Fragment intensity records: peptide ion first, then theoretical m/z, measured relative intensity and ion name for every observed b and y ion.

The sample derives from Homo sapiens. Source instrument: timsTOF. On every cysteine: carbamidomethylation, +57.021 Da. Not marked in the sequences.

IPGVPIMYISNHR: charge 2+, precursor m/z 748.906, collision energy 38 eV
268.166(48) b3
367.234(96) b4
464.287(67) b5
513.253(82) y4
577.371(60) b6
626.337(82) y5
708.411(50) b7
789.400(76) y6
871.475(51) b8
920.441(30) y7
1033.525(35) y8
1071.591(95) b10
1130.578(100) y9
1286.667(35) y11

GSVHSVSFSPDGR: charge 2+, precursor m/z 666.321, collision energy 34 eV
232.140(100) y2
381.188(75) b4
444.220(83) y4
468.220(76) b5
531.252(64) y5
567.289(61) b6
654.321(31) b7
678.321(81) y6
765.353(52) y7
801.389(28) b8
864.421(46) y8
888.421(58) b9
951.453(93) y9
1100.501(45) b11

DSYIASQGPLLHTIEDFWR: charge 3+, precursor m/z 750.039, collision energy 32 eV
366.130(26) b3
479.214(100) b4
550.251(35) b5
692.349(54) b13^2+
713.878(79) y11^2+
742.388(58) y12^2+
752.336(40) y5
806.418(41) y13^2+
822.363(39) b8
849.934(38) y14^2+
885.452(30) y15^2+
941.994(53) y16^2+
966.468(53) y7
1023.526(57) y17^2+
1103.527(24) y8
1145.584(26) b11

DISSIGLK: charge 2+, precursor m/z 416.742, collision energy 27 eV
229.118(11) b2
260.197(12) y2
317.218(4) y3
430.302(9) y4
517.334(6) y5
604.366(100) y6
717.451(6) y7

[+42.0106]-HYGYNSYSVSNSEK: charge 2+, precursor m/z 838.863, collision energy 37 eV
343.140(99) b2
363.187(100) y3
400.162(97) b3
477.230(69) y4
563.225(69) b4
564.262(32) y5
663.331(60) y6
677.268(72) b5
750.363(69) y7
764.300(46) b6
913.426(71) y8
927.363(47) b7
1000.458(56) y9
1014.395(79) b8
1113.464(55) b9
1114.501(39) y10
1200.496(76) b10
1277.564(36) y11
1334.586(40) y12
1401.571(34) b12
1497.649(28) y13

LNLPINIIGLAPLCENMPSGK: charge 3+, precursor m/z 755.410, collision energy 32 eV
228.134(35) b2
291.166(31) y3
341.218(27) b3
388.219(38) y4
438.271(32) b4
461.691(45) y8^2+
519.260(49) y5
551.355(55) b5
566.760(100) y10^2+
602.278(45) y11^2+
633.302(21) y6
665.398(41) b6
687.331(64) y13^2+
743.873(44) y14^2+
762.345(23) y7
778.482(23) b7
891.566(20) b8
922.376(48) y8
948.588(43) b9
962.505(58) y18^2+
1019.047(25) y19^2+
1035.460(71) y9
1061.672(72) b10
1132.513(65) y10
1132.709(28) b11
1203.550(38) y11
1316.634(39) y12
1342.846(20) b13

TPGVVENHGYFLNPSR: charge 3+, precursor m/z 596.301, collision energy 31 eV
359.204(44) y3
446.220(79) b9^2+
454.266(81) b5
473.247(36) y4
527.751(46) b10^2+
583.309(51) b6
586.331(32) y5
602.797(57) y10^2+
667.318(63) y11^2+
714.849(47) b13^2+
716.852(35) y12^2+
733.399(55) y6
763.375(22) b14^2+
766.386(25) y13^2+
794.897(100) y14^2+
843.423(37) y15^2+
891.432(19) b9
896.462(46) y7
953.484(29) y8
1090.543(24) y9
1204.586(22) y10

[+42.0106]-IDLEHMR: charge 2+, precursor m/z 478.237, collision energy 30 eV
306.159(12) y2
384.213(5) b3
443.218(7) y3
572.261(100) y4
650.314(5) b5
685.345(46) y5
781.355(8) b6
800.372(4) y6

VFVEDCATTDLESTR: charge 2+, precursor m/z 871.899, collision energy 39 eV
247.144(42) b2
276.167(34) y2
346.213(44) b3
363.199(51) y3
475.255(38) b4
492.241(92) y4
590.282(75) b5
605.325(49) y5
720.352(42) y6
750.313(56) b6
821.350(100) b7
821.400(23) y7
922.398(42) b8
922.448(97) y8
993.485(42) y9
1023.445(34) b9
1153.515(65) y10
1251.556(41) b11
1268.542(44) y11
1397.585(63) y12
1496.653(41) y13

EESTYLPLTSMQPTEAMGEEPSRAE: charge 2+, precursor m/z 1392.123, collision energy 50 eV
559.283(80) y5
610.235(35) b5
688.326(37) y6
723.320(100) b6
1005.431(59) y9
1034.504(100) b9
1121.536(63) b10
1380.635(84) b12

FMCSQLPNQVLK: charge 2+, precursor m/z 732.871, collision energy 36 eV
260.197(18) y2
279.116(17) b2
359.265(12) y3
439.147(37) b3
526.179(13) b4
601.367(7) y5
654.237(28) b5
698.420(100) y6
767.321(14) b6
811.504(13) y7
939.562(8) y8
978.417(4) b8
1026.594(14) y9
1106.476(6) b9
1186.625(13) y10
1205.544(11) b10